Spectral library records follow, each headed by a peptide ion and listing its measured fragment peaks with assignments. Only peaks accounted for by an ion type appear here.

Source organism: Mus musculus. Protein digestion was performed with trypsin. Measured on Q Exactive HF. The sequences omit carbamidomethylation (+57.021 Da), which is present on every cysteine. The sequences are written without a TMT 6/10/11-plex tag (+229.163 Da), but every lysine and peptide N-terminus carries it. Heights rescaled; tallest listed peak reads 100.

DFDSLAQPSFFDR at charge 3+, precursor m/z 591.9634
694.326  100 b4
607.294  95 b3
120.081  76 Imm-F
175.119  52 y1
768.368  49 y6
676.315  41 b4-H2O
807.411  28 b5
671.316  26 y5
230.171  24 intact tag
779.416  24 a5
345.198  22 b1
101.072  21 Imm-Q
666.332  19 a4
492.266  15 b2
185.092  12 int. PS
207.113  12 int. SF-CO
167.082  10 int. PS-H2O
878.446  10 b6
273.120  10 y2-NH3
789.399  10 b5-H2O
437.215  9 y3
584.283  9 y4
235.108  9 int. SF
420.189  9 y3-NH3
157.098  8 int. PS-CO
158.093  8 y1-NH3
200.104  8 int. AQ
314.150  8 int. PSF-H2O
751.345  6 y6-NH3
750.358  5 y6-H2O
332.161  5 int. PSF
464.273  5 a2
Est. probability: 0.99